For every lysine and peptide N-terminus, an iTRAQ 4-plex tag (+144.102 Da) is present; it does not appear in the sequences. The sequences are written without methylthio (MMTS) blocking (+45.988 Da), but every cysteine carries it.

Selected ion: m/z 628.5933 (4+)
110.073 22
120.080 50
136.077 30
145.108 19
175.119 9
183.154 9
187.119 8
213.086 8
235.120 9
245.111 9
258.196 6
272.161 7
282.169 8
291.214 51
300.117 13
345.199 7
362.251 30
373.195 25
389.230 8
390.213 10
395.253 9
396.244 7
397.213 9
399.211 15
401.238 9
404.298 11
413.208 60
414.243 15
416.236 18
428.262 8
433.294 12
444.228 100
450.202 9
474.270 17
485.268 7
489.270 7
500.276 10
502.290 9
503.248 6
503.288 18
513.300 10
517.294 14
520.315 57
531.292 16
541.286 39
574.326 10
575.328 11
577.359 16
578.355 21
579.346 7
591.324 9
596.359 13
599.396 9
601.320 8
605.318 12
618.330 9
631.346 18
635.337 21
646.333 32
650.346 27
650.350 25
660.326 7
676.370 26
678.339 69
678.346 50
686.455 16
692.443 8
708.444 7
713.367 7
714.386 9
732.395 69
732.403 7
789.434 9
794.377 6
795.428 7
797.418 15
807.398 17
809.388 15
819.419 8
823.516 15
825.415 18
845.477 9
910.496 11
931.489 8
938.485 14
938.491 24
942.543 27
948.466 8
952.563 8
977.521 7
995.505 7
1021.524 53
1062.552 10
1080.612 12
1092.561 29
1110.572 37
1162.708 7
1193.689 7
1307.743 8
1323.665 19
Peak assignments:
291.214: y1 +K
362.251: y2 +A
433.294: y3 +A
520.315: y4 +S
635.337: y5 +D
732.403: y6 +P
845.477: y7 +L
942.543: y8 +P
373.195: b3 +GGN
444.228: b4 +A
541.286: b5 +P
678.346: b6 +H
825.415: b7 +F
413.208: b7++
938.491: b8 +I
1110.572: b10 +TA
605.318: b11++ +V
503.288: y4-NH3
618.330: y5-NH3
714.386: y6-H2O
414.243: y7-H2O++
977.521: y17-NH3++
660.326: b6-H2O
807.398: b7-H2O
1021.524: b9-H2O
1092.561: b10-H2O
345.199: a3
416.236: a4
650.346: a6
797.418: a7
910.496: a8
213.086: int PD
235.120: int PH
272.161: int TAV
300.117: int PDS
110.073: immonium H
120.080: immonium F
145.108: cleaved tag
Sequence: GGNAPHFITAVNFVPLPDSAAK
Est. probability: 0.99
PTMs: only the fixed ones; Formula: C110[13C]6H179N29[15N]2O31; Monoisotopic mass: 2510.3525 Da; Error: -3.4 ppm; Matched intensity: 54%; Precursor neutral mass: 2510.344 Da; Order taken from the database: G1-N3, T9-A10, N12-V14

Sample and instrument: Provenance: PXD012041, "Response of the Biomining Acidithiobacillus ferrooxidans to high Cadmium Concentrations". In terms of species, the sample is from Acidithiobacillus ferrooxidans ATCC 53993. Sample conditions: strain: ATCC 53993; material: cells; itraq mix: control (114), adapted to 100 mM CdSO4 (115), 60 min shock in 75 mM CdSO4 (116). Peptides were generated by digestion with trypsin. Mass spectrometer used: TripleTOF 5600.